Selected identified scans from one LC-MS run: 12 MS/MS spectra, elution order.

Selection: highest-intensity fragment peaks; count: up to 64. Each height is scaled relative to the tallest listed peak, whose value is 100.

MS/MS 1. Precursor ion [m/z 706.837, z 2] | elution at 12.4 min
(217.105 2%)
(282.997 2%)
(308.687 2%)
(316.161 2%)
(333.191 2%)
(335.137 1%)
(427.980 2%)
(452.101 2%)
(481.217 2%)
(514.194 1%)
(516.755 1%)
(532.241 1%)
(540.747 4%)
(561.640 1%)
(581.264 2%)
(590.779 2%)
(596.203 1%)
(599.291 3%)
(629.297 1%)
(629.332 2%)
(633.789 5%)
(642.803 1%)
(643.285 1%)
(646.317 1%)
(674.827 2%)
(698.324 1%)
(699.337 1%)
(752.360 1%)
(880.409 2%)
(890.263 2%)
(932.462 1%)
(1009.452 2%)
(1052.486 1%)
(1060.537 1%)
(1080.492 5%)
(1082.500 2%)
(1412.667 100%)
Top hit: SQHQNREEAWK 0.99
Monoisotopic mass: 1411.6593 Da; Matched intensity: 81%; Neutral mass: 1411.659 Da; Residues whose order the peaks leave open: S1-Q2, N5-E7
Identified fragments:
333.191,y2
932.462,y7
1060.537,y8
599.291,y9^2
481.217,b4
880.409,b7
1009.452,b8
1080.492,b9
540.747,b9^2
633.789,b10^2
316.161,y2-NH3
590.779,y9-NH3^2
532.241,b9-NH3^2
1052.486,a9
698.324,p-NH3^2
1412.667,p

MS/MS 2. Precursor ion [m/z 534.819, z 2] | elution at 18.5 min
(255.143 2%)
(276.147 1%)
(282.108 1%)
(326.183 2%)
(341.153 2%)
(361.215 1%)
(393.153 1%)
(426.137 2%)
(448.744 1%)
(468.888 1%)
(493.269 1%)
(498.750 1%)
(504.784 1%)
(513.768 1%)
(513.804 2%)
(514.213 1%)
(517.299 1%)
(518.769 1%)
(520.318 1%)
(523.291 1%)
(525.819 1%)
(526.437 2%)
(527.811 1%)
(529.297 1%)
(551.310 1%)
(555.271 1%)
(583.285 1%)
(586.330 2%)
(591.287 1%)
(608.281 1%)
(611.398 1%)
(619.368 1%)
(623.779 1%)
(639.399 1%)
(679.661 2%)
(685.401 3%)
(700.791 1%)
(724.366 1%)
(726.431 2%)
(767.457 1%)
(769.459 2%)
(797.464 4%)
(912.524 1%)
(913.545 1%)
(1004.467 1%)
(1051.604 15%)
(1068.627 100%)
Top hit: RQVVGVSAPR 0.90
Monoisotopic mass: 1067.6200 Da; Matched intensity: 67%; Neutral mass: 1067.623 Da; Residues whose order the peaks leave open: Q2-V3, G5-V6, P9-R10
Identified fragments:
586.330,y6
685.401,y7
912.524,y9
639.399,b6
726.431,b7
797.464,b8
255.143,y2-NH3
326.183,y3-NH3
523.291,b5-NH3
611.398,a6
525.819,p-H2O^2
1068.627,p

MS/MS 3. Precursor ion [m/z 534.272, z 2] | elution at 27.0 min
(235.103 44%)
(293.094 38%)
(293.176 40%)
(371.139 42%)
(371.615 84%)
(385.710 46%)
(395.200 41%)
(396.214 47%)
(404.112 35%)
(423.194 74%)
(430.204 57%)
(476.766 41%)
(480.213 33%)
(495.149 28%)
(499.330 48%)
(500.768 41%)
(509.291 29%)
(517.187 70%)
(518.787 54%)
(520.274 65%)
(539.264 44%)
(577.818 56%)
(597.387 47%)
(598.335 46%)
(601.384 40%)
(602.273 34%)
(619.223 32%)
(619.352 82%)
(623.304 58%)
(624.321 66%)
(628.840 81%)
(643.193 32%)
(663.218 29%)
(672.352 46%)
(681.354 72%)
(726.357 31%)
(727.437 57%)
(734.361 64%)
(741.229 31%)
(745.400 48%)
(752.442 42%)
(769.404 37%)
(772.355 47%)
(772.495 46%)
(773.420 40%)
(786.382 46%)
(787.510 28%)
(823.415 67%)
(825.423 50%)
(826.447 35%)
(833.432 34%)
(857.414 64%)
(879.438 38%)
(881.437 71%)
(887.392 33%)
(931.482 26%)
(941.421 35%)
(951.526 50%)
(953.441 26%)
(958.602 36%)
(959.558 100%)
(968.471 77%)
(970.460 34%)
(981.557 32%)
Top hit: VSFDVTNTGK 0.90
Monoisotopic mass: 1066.5295 Da; Matched intensity: 12%; Neutral mass: 1066.529 Da; Residues whose order the peaks leave open: T6-K10
Identified fragments:
520.274,y5
619.352,y6
734.361,y7
881.437,y8
968.471,y9

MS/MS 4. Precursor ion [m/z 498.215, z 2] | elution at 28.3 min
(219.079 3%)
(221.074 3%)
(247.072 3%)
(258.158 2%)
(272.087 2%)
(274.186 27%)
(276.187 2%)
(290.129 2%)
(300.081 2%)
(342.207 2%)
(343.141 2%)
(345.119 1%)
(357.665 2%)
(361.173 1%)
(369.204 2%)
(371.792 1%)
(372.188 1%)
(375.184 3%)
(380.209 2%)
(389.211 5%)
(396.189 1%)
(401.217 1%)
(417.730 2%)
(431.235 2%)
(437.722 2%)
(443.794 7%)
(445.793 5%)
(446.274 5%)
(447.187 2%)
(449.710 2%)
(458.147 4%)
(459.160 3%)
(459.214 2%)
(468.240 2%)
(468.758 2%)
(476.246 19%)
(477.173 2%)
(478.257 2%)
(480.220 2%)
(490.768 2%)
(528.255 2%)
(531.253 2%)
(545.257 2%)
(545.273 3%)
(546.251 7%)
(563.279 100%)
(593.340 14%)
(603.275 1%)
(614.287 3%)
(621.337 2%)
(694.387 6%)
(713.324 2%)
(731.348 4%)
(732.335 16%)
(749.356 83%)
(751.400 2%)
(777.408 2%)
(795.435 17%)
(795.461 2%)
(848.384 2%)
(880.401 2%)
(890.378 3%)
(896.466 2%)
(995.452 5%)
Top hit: DMWSSDVR 0.99
Monoisotopic mass: 994.4178 Da; Matched intensity: 66%; Neutral mass: 994.415 Da; Residues whose order the peaks leave open: V7-R8
Identified fragments:
274.186,y2
389.211,y3
476.246,y4
563.279,y5
749.356,y6
375.184,y6^2
880.401,y7
247.072,b2
372.188,y3-NH3
459.214,y4-NH3
545.273,y5-H2O
546.251,y5-NH3
731.348,y6-H2O
732.335,y6-NH3
219.079,a2

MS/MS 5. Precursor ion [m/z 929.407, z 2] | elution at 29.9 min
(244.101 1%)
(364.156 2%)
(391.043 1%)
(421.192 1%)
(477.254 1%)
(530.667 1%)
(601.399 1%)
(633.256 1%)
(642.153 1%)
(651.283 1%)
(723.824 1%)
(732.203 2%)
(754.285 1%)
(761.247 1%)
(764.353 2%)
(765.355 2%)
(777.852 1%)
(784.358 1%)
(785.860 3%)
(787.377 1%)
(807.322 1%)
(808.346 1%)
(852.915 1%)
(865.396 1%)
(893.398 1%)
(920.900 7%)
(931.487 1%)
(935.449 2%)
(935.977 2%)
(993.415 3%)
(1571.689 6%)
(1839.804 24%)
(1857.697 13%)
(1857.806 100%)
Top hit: EGTPEHLTWQEEMDR 0.90
Monoisotopic mass: 1856.7999 Da; Matched intensity: 62%; Neutral mass: 1856.799 Da; Residues whose order the peaks leave open: E1-T3, P4-H6, Q10-E12, M13-R15
Identified fragments:
421.192,y3
807.322,y6
993.415,y7
785.860,y12^2
651.283,b6
764.353,b7
865.396,b8
633.256,b6-H2O
920.900,p-NH3^2
1857.806,p

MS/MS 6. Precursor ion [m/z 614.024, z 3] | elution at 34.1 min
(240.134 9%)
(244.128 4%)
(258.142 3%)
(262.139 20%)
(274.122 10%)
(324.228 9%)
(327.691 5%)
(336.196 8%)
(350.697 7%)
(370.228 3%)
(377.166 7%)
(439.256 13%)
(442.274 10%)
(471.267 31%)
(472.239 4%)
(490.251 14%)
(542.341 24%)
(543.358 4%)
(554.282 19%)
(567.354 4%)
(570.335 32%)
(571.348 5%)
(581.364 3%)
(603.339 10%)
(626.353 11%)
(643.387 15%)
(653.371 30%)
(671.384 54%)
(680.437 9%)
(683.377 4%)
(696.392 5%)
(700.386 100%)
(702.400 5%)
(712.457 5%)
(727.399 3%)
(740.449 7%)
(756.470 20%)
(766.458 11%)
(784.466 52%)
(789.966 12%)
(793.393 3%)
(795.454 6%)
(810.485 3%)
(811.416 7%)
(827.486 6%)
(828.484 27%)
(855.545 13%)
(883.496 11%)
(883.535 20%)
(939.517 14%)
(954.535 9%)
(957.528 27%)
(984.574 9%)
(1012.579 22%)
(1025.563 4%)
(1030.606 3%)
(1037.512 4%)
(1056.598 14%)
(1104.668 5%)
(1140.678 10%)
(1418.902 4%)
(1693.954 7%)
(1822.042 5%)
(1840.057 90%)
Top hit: RGVTGVTLVEKPLLDDK 0.99
Monoisotopic mass: 1839.0466 Da; Matched intensity: 81%; Neutral mass: 1839.050 Da; Residues whose order the peaks leave open: R1-G5
Identified fragments:
262.139,y2
377.166,y3
490.251,y4
603.339,y5
700.386,y6
350.697,y6^2
828.484,y7
957.528,y8
1056.598,y9
471.267,b5
570.335,b6
671.384,b7
336.196,b7^2
784.466,b8
883.535,b9
442.274,b9^2
1012.579,b10
1140.678,b11
789.966,b15^2
1693.954,b16
244.128,y2-H2O
472.239,y4-H2O
939.517,y8-H2O
653.371,b7-H2O
766.458,b8-H2O
542.341,a6
643.387,a7
756.470,a8
855.545,a9
1840.057,p
324.228,PLL internal
439.256,PLLD internal
554.282,PLLDD internal

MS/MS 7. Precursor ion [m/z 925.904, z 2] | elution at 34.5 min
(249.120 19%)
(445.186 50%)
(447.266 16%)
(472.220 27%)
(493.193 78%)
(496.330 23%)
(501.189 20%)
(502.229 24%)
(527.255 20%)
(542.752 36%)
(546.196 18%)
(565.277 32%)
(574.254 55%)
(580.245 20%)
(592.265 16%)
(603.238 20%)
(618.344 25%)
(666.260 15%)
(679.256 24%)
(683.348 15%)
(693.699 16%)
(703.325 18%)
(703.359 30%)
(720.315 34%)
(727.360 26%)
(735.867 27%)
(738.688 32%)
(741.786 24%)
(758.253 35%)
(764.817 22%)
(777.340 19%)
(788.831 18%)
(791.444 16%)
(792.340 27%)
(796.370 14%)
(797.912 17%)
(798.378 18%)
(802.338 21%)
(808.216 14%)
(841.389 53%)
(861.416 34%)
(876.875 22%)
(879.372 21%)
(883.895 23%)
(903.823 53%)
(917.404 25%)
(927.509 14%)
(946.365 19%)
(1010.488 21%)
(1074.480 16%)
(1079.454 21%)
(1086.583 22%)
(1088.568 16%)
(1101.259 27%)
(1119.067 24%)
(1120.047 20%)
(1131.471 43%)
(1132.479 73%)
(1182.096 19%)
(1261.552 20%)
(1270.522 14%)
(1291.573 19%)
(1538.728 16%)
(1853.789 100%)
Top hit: TFEDVQGYDDM[+15.9949]VM[+15.9949]LR 0.90
Monoisotopic mass: 1849.7863 Da; Matched intensity: 19%; Neutral mass: 1849.793 Da; Residues whose order the peaks leave open: T1-F2, E3-D4, Y8-D9, D10-R15
Identified fragments:
796.370,y6
1074.480,y8
1131.471,y9
249.120,b2
493.193,b4
592.265,b5
720.315,b6
777.340,b7
574.254,b5-H2O
917.404,p-NH3^2

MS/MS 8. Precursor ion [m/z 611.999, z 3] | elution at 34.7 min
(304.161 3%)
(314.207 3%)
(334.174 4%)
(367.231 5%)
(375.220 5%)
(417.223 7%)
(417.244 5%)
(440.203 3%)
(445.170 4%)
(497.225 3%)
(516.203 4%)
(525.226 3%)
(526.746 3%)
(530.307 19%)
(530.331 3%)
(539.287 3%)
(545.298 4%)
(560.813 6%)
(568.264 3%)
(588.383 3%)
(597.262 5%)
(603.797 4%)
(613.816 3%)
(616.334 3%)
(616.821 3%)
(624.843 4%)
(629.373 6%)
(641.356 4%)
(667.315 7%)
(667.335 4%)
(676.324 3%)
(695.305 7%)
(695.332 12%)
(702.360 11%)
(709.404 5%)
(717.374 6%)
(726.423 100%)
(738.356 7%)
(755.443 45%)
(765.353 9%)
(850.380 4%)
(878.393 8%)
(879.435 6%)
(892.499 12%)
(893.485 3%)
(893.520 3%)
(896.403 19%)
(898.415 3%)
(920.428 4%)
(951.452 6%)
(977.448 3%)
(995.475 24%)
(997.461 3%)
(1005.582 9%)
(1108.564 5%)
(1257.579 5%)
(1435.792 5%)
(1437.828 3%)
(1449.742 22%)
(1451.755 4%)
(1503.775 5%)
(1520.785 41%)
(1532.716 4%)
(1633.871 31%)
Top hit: AMQGHAVSNVIPVIGANR 0.90
Monoisotopic mass: 1832.9679 Da; Matched intensity: 37%; Neutral mass: 1832.975 Da; Residues whose order the peaks leave open: A1-H5, A6-V7, S8-N9, G15-R18
Identified fragments:
417.223,y4
530.307,y5
629.373,y6
726.423,y7
525.226,b5
695.332,b7
896.403,b9
995.475,b10
1108.564,b11
709.404,y7-NH3
878.393,b9-H2O
667.335,a7
Further peaks fit a co-eluting peptide: SILASNQDLHPQILER/3 at m/z 612.00, with y2 304.161, b3 314.207, y3 417.244, y4 530.331, y6 755.443, y7 892.499, y8 1005.582, y12 1449.742, y13 1520.785, y14 1633.871

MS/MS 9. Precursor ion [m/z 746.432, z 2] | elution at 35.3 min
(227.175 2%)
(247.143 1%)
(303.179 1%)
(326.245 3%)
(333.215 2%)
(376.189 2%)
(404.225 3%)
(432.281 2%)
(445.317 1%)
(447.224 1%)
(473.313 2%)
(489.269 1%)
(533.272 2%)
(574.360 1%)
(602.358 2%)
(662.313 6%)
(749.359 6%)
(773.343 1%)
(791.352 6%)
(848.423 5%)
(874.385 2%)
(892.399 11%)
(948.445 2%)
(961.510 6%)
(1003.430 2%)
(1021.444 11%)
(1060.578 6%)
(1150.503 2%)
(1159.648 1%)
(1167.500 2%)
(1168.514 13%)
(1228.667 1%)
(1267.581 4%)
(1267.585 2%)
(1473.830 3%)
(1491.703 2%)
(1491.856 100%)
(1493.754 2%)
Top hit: RYASVGDVIVVSVK 0.90
Monoisotopic mass: 1490.8457 Da; Matched intensity: 58%; Neutral mass: 1490.849 Da; Residues whose order the peaks leave open: R1-D7, S12-K14
Identified fragments:
333.215,y3
432.281,y4
749.359,b7
848.423,b8
961.510,b9
1060.578,b10
1159.648,b11
1228.667,b12-H2O
1491.856,p
Further peaks fit a co-eluting peptide: LIVFETEEETGAR/2 at m/z 747.38, with b2 227.175, y3 303.179, b3 326.245, y4 404.225, b4 473.313, y5 533.272, b5 602.358, y6 662.313, y7 791.352, y8 892.399, y9 1021.444, y10 1168.514, y11 1267.581

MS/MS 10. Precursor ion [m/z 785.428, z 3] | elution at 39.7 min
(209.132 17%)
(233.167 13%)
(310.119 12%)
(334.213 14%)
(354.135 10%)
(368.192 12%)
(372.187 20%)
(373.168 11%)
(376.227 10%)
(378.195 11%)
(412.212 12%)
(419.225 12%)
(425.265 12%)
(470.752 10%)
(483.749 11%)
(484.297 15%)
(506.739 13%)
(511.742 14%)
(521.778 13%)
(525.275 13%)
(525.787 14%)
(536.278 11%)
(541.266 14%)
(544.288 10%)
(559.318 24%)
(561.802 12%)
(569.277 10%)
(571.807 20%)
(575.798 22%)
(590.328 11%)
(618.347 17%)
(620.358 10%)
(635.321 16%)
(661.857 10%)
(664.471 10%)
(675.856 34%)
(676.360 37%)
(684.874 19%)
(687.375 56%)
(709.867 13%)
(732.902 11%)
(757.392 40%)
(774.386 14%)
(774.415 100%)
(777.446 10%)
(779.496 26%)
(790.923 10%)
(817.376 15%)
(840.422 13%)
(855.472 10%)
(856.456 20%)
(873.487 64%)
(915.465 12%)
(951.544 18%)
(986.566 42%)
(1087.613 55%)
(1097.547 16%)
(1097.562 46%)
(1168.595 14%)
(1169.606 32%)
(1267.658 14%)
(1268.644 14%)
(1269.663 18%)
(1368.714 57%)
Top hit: LDVLREEQGGAVTLVSQEIAAR 0.90
Monoisotopic mass: 2353.2601 Da; Matched intensity: 53%; Neutral mass: 2353.262 Da; Residues whose order the peaks leave open: L1-E7, Q8-G10, E18-R22
Identified fragments:
559.318,y5
687.375,y6
774.415,y7
873.487,y8
986.566,y9
1087.613,y10
855.472,b7
1097.562,b10
1168.595,b11
1267.658,b12
1368.714,b13
790.923,b15^2
757.392,y7-NH3
856.456,y8-NH3
620.358,y12-H2O^2
419.225,b7-H2O^2
483.749,b8-NH3^2
575.798,b11-H2O^2
675.856,b13-H2O^2
732.902,b14-NH3^2
676.360,b13-H2O^2 13C

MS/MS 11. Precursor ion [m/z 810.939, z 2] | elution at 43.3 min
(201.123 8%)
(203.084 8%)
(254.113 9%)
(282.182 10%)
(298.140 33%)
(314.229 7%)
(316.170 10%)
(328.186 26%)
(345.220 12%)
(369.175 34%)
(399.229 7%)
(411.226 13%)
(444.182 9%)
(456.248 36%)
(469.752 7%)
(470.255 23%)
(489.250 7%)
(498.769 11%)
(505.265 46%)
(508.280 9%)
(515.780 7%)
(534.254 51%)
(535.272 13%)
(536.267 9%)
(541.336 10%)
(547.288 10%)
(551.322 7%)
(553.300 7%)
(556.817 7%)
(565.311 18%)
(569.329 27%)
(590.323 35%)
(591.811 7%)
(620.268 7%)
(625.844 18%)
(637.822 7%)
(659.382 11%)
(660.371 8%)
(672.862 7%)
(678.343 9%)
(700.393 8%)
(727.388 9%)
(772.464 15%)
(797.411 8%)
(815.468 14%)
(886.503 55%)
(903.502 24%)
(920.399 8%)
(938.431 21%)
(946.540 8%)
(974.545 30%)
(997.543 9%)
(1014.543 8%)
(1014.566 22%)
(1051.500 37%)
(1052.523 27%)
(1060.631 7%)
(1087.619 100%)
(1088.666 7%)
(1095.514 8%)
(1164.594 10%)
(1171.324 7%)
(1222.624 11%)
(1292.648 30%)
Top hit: LKTGSATLMALPAEAF 0.90
Monoisotopic mass: 1619.8593 Da; Matched intensity: 30%; Neutral mass: 1619.863 Da; Residues whose order the peaks leave open: L1-T7, P12-F16
Identified fragments:
534.254,y5
659.382,b7
772.464,b8
903.502,b9
974.545,b10
1087.619,b11
470.255,b5-NH3
946.540,a10
282.182,ALP internal
298.140,PAE internal
316.170,LMA internal
411.226,LPAE internal
Further peaks fit a co-eluting peptide: DLVAGILEDEGYAVR/2 at m/z 810.42, with b3 328.186, b4 399.229, b5 456.248, y5 565.311, b6 569.329, y8 938.431, y10 1164.594

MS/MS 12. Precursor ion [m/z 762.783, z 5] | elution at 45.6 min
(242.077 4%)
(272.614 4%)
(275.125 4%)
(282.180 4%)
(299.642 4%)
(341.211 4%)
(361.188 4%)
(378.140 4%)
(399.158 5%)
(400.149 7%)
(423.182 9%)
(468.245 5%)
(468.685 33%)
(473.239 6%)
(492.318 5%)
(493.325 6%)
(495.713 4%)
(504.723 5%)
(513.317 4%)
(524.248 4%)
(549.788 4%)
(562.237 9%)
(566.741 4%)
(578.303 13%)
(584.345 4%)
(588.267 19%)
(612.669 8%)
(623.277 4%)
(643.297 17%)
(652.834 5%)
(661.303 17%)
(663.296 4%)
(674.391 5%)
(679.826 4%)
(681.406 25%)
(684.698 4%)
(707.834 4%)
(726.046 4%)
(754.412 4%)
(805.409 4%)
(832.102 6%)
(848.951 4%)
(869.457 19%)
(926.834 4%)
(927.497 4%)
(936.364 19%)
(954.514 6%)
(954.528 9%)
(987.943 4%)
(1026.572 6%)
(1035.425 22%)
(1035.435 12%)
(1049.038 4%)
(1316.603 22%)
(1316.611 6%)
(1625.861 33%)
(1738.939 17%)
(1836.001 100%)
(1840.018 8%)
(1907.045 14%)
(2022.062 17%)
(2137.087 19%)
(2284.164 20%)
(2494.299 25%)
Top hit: HHGETVC[+57.0215]DVPLAPLFDDAPLYDRPWVQPALQPR 0.99
Monoisotopic mass: 3808.8784 Da; Matched intensity: 71%; Neutral mass: 3808.879 Da; Residues whose order the peaks leave open: G3-T5, C7-D8, P13-L14, Y21-D22, R23-Q27, L30-R33
Identified fragments:
513.317,y4
584.345,y5
681.406,y6
341.211,y6^2
674.391,y11^2
1625.861,y13
1738.939,y14
1836.001,y15
612.669,y15^3
1907.045,y16
2022.062,y17
2137.087,y18
2284.164,y19
2494.299,y21
832.102,y21^3
275.125,b2
562.237,b5
661.303,b6
936.364,b8
468.685,b8^2
1035.435,b9
566.741,b10^2
623.277,b11^2
1316.603,b12
987.943,b18^2
272.614,b5-H2O^2
643.297,b6-H2O
282.180,PLA internal
473.239,PLFD internal
492.318,PLAPL internal
588.267,PLFDD internal

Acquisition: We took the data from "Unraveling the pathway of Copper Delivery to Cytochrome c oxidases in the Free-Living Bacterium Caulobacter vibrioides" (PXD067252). Species: Caulobacter vibrioides NA1000. Digestion was done with trypsin. Instrument of acquisition: timsTOF Pro.